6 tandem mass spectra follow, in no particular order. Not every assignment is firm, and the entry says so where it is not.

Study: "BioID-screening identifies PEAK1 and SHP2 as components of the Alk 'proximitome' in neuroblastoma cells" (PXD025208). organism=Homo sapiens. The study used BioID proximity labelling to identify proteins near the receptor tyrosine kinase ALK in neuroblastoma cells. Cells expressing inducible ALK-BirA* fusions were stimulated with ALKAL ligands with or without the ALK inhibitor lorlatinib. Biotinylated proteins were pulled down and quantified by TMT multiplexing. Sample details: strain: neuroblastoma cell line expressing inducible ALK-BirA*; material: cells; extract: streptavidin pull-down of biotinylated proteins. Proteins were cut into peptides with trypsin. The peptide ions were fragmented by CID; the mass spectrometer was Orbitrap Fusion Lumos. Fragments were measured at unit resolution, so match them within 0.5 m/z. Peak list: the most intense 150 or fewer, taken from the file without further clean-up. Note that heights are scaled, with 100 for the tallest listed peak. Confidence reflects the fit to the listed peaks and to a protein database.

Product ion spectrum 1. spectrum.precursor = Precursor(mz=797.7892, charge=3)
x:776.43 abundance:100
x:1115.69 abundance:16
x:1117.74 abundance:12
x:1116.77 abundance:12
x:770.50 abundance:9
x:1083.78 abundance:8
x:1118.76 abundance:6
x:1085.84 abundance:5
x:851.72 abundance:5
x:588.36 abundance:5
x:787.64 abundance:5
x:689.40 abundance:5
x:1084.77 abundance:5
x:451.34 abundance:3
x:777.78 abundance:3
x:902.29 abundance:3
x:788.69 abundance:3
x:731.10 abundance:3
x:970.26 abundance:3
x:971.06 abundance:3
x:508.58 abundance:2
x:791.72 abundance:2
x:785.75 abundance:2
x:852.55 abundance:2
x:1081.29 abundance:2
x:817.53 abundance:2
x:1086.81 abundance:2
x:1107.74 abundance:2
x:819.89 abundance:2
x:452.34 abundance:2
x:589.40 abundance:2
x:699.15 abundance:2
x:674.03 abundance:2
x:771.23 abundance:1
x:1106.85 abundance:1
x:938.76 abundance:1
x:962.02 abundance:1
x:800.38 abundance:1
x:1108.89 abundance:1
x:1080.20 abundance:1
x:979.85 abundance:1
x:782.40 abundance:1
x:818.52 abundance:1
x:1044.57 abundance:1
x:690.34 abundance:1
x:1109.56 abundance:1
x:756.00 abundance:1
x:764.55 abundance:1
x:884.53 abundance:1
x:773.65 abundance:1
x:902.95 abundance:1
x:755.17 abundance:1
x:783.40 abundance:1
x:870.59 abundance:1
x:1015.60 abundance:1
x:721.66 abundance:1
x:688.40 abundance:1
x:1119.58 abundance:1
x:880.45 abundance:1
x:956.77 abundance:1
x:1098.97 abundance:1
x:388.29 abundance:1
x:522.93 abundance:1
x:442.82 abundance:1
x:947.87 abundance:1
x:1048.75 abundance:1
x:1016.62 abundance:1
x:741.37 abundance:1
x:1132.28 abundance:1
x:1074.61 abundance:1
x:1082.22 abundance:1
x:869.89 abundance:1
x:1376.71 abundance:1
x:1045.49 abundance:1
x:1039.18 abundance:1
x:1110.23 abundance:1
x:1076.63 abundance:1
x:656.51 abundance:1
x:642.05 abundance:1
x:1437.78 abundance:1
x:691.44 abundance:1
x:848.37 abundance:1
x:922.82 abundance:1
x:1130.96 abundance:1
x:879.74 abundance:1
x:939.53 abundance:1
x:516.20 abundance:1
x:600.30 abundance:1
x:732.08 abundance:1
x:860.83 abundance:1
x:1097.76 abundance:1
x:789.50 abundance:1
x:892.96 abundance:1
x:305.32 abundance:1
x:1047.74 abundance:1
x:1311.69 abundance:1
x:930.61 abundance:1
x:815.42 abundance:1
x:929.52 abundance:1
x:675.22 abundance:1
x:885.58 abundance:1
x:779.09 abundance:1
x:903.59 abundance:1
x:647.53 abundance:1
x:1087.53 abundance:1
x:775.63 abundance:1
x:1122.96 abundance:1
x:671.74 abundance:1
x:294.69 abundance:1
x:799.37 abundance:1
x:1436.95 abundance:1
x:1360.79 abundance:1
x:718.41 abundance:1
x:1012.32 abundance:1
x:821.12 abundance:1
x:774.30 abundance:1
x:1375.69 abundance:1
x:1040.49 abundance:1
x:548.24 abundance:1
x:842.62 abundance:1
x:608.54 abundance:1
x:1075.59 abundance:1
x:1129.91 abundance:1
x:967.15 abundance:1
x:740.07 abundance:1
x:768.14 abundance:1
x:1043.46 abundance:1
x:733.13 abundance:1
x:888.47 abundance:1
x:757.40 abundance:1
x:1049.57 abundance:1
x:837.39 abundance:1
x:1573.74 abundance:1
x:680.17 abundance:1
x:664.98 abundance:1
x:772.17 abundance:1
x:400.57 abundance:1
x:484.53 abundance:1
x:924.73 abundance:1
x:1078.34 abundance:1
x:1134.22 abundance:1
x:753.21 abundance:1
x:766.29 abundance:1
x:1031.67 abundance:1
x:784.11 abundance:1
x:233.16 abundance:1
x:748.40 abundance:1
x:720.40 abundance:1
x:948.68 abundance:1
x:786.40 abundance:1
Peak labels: 451.34 = y1 +K[TMTpro], 588.36 = y2 +H, 689.40 = y3 +T, 817.53 = y4 +Q, 970.26 = y11²⁺, 508.58 = b3²⁺ +[TMTpro]-FK[TMTpro]M, 731.10 = b7²⁺, 787.64 = b8²⁺ +I, 851.72 = b9²⁺ +Q, 902.29 = b10²⁺ +T, 791.72 = prec-H2O³⁺, 589.40 = y2 iso1, 690.34 = y3 iso1, 818.52 = y4 iso1
Suggested sequence: [TMTpro]-FK[TMTpro]MPSM[Oxidation]NIQTHK[TMTpro] with an M+1 precursor - 55% or [TMTpro]-FK[TMTpro]M[Oxidation]PSMNIQTHK[TMTpro] with an M+1 precursor - 25% or [TMTpro]-FK[TMTpro]MP[Oxidation]SMNIQTHK[TMTpro] with an M+1 precursor - 5%
These differ only in where the modification sits.
Protein's organism: Homo sapiens

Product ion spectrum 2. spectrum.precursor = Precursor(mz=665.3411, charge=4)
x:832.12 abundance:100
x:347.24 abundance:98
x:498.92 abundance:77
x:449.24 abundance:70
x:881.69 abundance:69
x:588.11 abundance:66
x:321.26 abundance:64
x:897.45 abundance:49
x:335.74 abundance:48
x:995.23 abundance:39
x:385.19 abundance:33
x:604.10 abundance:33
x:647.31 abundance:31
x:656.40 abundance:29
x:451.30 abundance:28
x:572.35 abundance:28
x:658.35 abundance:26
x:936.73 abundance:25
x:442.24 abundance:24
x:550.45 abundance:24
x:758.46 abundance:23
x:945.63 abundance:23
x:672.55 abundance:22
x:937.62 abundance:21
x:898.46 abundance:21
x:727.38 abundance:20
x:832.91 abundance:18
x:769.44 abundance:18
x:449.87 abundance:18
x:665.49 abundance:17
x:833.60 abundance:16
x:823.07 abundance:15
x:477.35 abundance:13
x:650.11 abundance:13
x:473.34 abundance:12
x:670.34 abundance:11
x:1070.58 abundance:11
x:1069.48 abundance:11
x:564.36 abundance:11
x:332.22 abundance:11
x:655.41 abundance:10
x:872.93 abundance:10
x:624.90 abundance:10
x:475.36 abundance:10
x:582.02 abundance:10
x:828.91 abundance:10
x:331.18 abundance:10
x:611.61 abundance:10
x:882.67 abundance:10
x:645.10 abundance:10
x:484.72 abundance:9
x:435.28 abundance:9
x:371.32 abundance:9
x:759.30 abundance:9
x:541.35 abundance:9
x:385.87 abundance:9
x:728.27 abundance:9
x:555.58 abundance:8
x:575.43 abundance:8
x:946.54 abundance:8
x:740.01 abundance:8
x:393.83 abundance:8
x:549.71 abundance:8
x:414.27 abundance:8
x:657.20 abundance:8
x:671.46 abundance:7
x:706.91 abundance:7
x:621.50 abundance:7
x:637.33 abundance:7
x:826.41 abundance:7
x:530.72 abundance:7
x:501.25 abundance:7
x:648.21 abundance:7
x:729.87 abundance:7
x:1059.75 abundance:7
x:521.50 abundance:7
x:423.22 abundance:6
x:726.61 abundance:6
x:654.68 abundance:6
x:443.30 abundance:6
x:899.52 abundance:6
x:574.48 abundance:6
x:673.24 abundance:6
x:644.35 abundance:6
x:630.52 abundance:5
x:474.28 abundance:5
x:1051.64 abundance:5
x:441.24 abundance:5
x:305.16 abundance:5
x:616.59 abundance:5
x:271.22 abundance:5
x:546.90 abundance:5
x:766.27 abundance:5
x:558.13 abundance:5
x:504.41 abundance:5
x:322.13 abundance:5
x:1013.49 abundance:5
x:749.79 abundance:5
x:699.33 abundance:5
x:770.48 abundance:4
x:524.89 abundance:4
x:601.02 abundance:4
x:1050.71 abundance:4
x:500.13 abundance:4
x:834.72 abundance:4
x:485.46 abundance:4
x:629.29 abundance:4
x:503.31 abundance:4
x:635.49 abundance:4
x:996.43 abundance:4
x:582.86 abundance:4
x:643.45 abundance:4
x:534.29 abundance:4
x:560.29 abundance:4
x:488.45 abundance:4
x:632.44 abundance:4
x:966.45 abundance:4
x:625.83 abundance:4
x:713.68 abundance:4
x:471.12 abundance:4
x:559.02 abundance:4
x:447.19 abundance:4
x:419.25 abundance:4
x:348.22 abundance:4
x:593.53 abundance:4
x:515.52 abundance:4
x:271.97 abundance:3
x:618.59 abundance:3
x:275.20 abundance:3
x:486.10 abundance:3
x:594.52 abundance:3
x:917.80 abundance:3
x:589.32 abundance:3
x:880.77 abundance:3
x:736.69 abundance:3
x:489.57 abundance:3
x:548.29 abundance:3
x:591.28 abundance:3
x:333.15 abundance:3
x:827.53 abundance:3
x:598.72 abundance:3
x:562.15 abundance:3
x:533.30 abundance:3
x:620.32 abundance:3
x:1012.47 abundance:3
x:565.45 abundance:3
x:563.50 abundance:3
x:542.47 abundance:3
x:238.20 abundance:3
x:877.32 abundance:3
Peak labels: no ion series assigned
Suggested sequence: no peptide assigned

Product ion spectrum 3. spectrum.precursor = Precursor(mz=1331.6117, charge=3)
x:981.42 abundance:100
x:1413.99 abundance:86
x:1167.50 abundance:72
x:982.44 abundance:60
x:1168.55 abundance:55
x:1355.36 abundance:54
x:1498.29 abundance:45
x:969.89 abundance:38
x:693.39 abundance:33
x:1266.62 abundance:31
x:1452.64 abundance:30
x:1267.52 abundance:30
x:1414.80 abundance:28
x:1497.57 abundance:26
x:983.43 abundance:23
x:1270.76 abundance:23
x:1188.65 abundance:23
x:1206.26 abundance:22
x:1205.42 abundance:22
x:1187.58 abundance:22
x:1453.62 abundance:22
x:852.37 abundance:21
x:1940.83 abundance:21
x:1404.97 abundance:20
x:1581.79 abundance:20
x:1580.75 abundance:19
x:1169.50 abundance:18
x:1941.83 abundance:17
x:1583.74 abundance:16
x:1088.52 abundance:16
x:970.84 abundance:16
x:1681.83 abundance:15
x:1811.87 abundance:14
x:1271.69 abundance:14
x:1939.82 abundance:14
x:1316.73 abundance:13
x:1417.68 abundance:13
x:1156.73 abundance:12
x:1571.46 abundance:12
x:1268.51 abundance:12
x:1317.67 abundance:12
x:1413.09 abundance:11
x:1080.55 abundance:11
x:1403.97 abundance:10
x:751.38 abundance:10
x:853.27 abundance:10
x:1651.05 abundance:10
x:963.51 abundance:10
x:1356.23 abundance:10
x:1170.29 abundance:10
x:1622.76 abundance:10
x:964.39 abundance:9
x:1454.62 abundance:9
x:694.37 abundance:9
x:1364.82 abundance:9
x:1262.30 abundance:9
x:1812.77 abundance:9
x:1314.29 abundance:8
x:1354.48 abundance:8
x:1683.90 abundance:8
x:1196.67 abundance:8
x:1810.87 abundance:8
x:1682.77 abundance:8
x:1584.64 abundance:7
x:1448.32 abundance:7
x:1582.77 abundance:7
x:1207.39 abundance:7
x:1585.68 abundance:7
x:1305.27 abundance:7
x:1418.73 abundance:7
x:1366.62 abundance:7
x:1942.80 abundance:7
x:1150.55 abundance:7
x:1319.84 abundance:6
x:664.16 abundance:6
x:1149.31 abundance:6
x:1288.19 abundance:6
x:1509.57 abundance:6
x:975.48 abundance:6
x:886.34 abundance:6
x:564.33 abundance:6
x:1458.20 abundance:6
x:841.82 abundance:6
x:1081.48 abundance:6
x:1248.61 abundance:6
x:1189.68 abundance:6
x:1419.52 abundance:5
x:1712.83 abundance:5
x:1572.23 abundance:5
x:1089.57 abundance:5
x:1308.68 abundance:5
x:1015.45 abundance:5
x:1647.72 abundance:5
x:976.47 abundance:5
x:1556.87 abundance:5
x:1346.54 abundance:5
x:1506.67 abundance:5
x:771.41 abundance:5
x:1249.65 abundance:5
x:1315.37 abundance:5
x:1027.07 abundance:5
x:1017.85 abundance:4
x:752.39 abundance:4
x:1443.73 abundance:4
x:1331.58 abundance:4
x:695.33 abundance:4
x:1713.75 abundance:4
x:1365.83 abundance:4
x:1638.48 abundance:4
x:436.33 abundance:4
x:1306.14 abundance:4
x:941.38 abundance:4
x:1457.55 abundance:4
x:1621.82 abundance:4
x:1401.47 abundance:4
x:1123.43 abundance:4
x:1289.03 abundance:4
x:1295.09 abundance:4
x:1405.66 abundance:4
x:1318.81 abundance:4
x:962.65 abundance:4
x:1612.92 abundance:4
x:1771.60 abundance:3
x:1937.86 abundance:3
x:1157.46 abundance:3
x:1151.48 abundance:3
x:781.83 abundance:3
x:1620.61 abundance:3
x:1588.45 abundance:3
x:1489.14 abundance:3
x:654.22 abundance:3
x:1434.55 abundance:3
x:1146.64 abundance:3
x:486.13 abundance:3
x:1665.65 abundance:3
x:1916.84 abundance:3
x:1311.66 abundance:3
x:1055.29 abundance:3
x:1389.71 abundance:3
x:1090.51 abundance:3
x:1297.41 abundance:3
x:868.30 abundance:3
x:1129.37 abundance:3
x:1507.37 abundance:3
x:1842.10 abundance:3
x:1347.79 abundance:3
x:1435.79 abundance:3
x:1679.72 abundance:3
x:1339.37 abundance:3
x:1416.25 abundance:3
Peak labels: 751.38 = y7, 852.37 = y8 +T, 981.42 = y9 +E, 1080.55 = y10 +V, 1167.50 = y11 +S, 1266.62 = y12 +V, 1452.64 = y14 +SV, 1583.74 = y15 +M, 1937.86 = y19, 969.89 = y19²⁺, 1027.07 = y20²⁺ +D, 1288.19 = y24²⁺, 1651.05 = y31²⁺, 436.33 = b1 +[TMTpro]-M, 564.33 = b2 +Q, 693.39 = b3 +E, 1188.65 = b8, 1581.79 = b11 +ETY, 1811.87 = b13 +TE, 1940.83 = b14 +E, 1205.42 = b19²⁺, 1413.99 = b23²⁺, 1506.67 = b25²⁺ +SV, 1571.46 = b26²⁺ +E, 1621.82 = b27²⁺ +T, 1248.61 = y12-H2O, 1262.30 = b20-H2O²⁺, 1355.36 = b22-H2O²⁺, 694.37 = b3 iso1, 752.39 = y7 iso1, 853.27 = y8 iso1, 982.44 = y9 iso1, 1081.48 = y10 iso1, 1168.55 = y11 iso1, 1189.68 = b8 iso1, 1267.52 = y12 iso1, 1453.62 = y14 iso1, 1582.77 = b11 iso1, 1584.64 = y15 iso1, 1812.77 = b13 iso1, 1941.83 = b14 iso1
Suggested sequence: [TMTpro]-MQEPGQ[Deamidated]IVETYTEEDPEGAMSVVSVETSDDGTTR - 55% or [TMTpro]-MQEPGQIVETYTEEDPEGAMSVVSVETSDDGTTR with an M+1 precursor - 15% or [TMTpro]-MQ[Deamidated]EPGQIVETYTEEDPEGAMSVVSVETSDDGTTR - 5%

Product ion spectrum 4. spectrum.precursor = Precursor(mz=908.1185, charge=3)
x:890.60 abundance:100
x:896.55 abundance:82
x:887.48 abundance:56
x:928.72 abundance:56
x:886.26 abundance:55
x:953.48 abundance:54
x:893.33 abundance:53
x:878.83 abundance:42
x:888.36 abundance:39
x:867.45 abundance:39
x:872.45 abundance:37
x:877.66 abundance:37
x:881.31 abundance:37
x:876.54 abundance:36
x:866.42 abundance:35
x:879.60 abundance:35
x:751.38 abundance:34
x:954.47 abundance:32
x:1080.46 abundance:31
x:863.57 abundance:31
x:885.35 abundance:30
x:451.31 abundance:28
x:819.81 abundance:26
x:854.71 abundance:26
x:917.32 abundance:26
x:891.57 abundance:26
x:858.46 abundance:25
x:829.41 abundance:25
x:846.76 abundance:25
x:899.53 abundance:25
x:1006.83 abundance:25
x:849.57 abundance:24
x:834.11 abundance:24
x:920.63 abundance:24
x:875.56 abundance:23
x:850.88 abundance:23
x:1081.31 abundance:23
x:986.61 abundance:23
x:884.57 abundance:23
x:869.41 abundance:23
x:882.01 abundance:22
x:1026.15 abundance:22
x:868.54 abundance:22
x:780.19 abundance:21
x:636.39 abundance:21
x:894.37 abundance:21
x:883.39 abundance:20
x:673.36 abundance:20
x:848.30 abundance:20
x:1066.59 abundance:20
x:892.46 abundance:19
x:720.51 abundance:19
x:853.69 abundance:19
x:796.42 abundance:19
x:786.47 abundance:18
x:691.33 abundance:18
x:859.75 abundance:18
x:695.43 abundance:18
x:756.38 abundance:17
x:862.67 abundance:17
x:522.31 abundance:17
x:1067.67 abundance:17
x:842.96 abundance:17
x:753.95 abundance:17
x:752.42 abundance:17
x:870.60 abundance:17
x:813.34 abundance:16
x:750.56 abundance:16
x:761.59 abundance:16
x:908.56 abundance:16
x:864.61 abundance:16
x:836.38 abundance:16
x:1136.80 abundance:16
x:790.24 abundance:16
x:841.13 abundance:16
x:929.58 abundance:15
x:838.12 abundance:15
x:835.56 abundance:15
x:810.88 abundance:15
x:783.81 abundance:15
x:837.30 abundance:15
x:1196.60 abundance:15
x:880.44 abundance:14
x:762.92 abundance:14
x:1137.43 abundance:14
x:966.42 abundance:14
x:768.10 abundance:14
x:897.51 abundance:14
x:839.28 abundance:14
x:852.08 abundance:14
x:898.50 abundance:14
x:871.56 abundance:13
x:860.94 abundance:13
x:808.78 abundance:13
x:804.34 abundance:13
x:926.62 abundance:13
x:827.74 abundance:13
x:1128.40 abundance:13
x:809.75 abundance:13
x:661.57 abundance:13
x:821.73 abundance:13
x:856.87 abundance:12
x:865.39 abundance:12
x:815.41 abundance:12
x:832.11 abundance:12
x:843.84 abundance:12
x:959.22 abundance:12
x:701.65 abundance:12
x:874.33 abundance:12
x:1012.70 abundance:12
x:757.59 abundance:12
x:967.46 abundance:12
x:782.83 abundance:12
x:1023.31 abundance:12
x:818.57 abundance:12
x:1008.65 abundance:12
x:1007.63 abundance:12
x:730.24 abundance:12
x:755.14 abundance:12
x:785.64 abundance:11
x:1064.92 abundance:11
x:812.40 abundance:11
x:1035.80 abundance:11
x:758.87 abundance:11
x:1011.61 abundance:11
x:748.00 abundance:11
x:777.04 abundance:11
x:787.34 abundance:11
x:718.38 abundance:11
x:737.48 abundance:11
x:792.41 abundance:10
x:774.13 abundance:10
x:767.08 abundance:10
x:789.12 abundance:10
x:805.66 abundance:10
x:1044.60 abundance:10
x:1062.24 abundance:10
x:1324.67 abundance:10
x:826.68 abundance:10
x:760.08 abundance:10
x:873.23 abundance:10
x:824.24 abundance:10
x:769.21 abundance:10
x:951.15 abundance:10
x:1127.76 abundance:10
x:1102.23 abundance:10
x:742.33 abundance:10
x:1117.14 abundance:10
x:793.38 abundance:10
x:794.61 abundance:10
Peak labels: 451.31 = y1 +K[TMTpro], 522.31 = y2 +A, 636.39 = y3 +N, 751.38 = y4 +D, 866.42 = y5 +D, 953.48 = y6 +S, 1066.59 = y7 +I, 1324.67 = y9 +EE, 878.83 = y10²⁺ +K[TMTpro], 928.72 = y11²⁺ +V, 1080.46 = y14²⁺ +FGV, 867.45 = b8, 966.42 = b9 +V, 885.35 = b13²⁺, 986.61 = b15²⁺ +SD, 876.54 = b13-H2O²⁺, 752.42 = y4 iso1, 868.54 = b8 iso1, 954.47 = y6 iso1
Suggested sequence: SMDDDFGVVK[TMTpro]EEISDDNAK[TMTpro] - 99%
Elemental formula: C103[13C]14H186N24[15N]4O43S | Calculated monoisotopic mass: 2721.3300 Da | Bond coverage: 11 of 18 | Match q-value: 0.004 | Protein's organism: Homo sapiens

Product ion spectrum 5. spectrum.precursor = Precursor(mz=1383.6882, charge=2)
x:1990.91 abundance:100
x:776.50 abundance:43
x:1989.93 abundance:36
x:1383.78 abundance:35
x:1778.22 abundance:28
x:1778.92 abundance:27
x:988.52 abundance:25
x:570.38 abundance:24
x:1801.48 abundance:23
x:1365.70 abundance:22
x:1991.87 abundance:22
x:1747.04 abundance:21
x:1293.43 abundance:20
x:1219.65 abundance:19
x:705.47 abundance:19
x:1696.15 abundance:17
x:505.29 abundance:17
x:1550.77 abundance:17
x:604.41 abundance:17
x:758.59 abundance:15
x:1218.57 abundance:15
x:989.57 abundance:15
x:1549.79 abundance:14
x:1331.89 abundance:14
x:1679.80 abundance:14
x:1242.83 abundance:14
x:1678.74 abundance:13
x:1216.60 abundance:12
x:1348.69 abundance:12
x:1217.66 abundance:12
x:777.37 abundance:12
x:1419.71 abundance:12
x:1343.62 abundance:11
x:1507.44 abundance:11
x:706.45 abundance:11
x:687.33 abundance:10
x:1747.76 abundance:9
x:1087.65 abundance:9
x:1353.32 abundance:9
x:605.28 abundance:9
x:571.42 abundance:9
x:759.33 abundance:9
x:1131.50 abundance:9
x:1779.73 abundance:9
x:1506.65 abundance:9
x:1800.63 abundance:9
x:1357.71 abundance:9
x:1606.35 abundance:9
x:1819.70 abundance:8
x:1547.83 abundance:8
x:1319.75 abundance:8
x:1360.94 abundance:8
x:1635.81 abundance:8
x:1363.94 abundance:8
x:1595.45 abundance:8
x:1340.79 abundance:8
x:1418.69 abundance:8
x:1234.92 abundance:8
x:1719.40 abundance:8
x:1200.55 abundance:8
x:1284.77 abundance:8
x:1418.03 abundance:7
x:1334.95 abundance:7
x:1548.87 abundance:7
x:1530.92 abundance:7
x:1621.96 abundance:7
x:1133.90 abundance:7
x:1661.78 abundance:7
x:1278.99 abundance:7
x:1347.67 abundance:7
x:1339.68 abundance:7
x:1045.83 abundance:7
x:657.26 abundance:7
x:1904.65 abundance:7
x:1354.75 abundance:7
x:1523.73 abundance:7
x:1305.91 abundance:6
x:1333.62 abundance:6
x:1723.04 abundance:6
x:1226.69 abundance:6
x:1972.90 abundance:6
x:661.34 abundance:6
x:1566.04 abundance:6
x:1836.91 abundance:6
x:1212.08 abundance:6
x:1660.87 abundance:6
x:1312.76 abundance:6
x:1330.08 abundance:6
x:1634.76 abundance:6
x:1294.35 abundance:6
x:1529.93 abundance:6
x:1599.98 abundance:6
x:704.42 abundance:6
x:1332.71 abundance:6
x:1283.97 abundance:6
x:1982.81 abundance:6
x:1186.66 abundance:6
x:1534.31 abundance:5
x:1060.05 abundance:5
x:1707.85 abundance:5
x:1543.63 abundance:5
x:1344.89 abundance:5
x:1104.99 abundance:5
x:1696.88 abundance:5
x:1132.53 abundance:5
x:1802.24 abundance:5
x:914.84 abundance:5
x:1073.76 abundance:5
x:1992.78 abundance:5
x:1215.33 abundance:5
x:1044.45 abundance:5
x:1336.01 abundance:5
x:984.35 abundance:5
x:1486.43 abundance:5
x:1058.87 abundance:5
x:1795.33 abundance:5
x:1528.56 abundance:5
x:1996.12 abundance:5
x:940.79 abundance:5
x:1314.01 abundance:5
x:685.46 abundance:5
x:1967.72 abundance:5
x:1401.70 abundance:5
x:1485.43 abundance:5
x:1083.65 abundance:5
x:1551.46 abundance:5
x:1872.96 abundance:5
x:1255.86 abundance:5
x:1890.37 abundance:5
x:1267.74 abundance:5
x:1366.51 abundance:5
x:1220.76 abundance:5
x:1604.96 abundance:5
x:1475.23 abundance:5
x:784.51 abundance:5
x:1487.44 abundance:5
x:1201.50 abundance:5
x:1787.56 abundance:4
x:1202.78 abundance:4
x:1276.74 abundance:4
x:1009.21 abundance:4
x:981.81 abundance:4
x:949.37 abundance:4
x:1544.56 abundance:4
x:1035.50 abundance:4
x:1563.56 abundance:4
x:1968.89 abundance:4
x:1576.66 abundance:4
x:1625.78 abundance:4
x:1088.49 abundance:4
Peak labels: 570.38 = y5, 685.46 = y6 +D, 784.51 = y7 +V, 1131.50 = y10 +SME, 1218.57 = y11 +S, 1418.69 = y13 +SL, 1549.79 = y14 +M, 1678.74 = y15 +E, 1989.93 = y18 +PDV, 505.29 = b2 +[TMTpro]-AE, 604.41 = b3 +V, 705.47 = b4 +T, 776.50 = b5 +A, 988.52 = b7 +PD, 1087.65 = b8 +V, 1216.60 = b9 +E, 1347.67 = b10 +M, 1547.83 = b12 +SL, 1200.55 = y11-H2O, 1401.70 = y13-NH3, 1660.87 = y15-H2O, 1661.78 = y15-NH3, 1972.90 = y18-NH3, 758.59 = b5-H2O, 1319.75 = a10, 571.42 = y5 iso1, 706.45 = b4 iso1, 777.37 = b5 iso1, 989.57 = b7 iso1, 1088.49 = b8 iso1, 1132.53 = y10 iso1, 1217.66 = b9 iso1, 1548.87 = b12 iso1, 1550.77 = y14 iso1, 1679.80 = y15 iso1
Suggested sequence: [TMTpro]-AEVTAPDVEMSLSSMEVDVQAPR with an M+1 precursor - 99%
Elemental formula: C110[13C]7H194N28[15N]2O42S2 | Calculated monoisotopic mass: 2764.3584 Da | Bond coverage: 13 of 22 | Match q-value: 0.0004 | Protein's organism: Homo sapiens

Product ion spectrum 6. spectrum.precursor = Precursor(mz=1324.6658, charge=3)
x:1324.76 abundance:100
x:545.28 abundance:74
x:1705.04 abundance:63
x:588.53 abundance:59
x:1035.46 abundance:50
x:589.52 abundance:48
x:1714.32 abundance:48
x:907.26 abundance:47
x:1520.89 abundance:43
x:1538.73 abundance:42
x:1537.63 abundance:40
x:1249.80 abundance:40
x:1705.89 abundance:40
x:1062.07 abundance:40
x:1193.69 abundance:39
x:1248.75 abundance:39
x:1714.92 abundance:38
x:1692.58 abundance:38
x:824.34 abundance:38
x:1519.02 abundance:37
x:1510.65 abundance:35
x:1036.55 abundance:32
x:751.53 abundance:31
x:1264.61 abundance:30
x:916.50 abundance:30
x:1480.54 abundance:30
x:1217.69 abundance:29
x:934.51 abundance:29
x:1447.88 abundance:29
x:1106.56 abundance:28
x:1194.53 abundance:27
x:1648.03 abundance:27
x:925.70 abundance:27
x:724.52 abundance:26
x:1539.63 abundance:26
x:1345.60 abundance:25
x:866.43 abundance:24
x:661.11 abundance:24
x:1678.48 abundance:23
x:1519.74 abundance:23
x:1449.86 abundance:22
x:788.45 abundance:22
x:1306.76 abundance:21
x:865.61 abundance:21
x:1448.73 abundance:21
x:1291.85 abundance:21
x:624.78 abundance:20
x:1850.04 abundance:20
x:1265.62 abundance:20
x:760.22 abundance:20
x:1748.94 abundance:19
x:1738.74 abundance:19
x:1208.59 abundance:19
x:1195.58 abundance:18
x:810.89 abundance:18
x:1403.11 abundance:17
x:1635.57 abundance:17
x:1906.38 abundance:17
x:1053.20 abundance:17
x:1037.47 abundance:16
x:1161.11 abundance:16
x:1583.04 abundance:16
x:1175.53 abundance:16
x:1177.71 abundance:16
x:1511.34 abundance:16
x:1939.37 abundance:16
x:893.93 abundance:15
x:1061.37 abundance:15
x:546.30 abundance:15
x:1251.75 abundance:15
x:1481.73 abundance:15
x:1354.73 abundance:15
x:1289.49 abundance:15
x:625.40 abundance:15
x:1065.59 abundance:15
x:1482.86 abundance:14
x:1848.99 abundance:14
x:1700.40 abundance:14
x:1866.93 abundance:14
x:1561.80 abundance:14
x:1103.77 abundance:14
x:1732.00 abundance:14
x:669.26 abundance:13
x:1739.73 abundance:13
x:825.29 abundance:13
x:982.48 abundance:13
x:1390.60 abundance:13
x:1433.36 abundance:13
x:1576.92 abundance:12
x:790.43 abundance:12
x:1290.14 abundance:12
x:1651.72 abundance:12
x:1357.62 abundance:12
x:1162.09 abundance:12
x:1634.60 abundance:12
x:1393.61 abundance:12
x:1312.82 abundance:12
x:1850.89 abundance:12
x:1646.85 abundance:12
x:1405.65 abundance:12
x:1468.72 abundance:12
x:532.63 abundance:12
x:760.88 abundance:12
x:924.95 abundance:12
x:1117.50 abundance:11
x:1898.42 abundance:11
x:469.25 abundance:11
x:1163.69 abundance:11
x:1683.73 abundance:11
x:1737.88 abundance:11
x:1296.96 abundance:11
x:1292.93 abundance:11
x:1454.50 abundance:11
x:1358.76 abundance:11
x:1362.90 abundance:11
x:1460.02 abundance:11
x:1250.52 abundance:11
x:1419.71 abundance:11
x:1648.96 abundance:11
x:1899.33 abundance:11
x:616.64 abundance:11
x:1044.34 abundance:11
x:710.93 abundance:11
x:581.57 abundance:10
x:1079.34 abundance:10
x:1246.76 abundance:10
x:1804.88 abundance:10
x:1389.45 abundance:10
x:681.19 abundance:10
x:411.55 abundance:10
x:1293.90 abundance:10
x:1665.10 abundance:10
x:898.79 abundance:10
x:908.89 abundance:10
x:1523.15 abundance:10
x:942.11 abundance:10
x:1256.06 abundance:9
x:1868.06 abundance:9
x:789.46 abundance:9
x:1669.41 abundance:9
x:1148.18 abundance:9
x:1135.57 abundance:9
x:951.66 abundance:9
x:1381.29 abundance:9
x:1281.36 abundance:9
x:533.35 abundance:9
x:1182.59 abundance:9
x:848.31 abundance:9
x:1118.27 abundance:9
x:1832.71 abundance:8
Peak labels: 545.28 = y5, 790.43 = y8 +SSA, 934.51 = y10 +SG, 1035.46 = y11 +T, 1106.56 = y12 +A, 1193.69 = y13 +S, 1264.61 = y14 +A, 1393.61 = y15 +E, 1480.54 = y16 +S, 1537.63 = y17 +G, 1737.88 = y19 +SL, 1866.93 = y20 +E, 1692.58 = y36²⁺, 588.53 = b3 +[TMTpro]-LGL, 1065.59 = b7, 533.35 = b7²⁺, 1249.80 = b9 +LA, 625.40 = b9²⁺, 661.11 = b10²⁺ +A, 1576.92 = b13 +QAG, 1648.03 = b14 +A, 1850.04 = b16 +TT, 925.70 = b16²⁺, 1161.11 = b21²⁺, 1217.69 = b22²⁺ +L, 1433.36 = b27²⁺, 1468.72 = b28²⁺ +A, 1678.48 = b33²⁺, 1714.32 = b34²⁺ +A, 1175.53 = y13-H2O, 1732.00 = b15-NH3, 1705.04 = b34-H2O²⁺, 1748.94 = b15 or y37²⁺, 546.30 = y5 iso1, 1036.55 = y11 iso1, 1194.53 = y13 iso1, 1265.62 = y14 iso1, 1481.73 = y16 iso1, 1538.73 = y17 iso1, 1648.96 = b14 iso1, 1850.89 = b16 iso1, 1868.06 = y20 iso1
Suggested sequence: [TMTpro]-LGLPHN[Deamidated]QLAAQAGATTPSAESLGSEASATSGSSAPGESR with an M+1 precursor - 65% or [TMTpro]-LGLPHNQ[Deamidated]LAAQAGATTPSAESLGSEASATSGSSAPGESR with an M+1 precursor - 15% or [TMTpro]-LGLPHNQLAAQ[Deamidated]AGATTPSAESLGSEASATSGSSAPGESR with an M+1 precursor - 5%
Protein's organism: Homo sapiens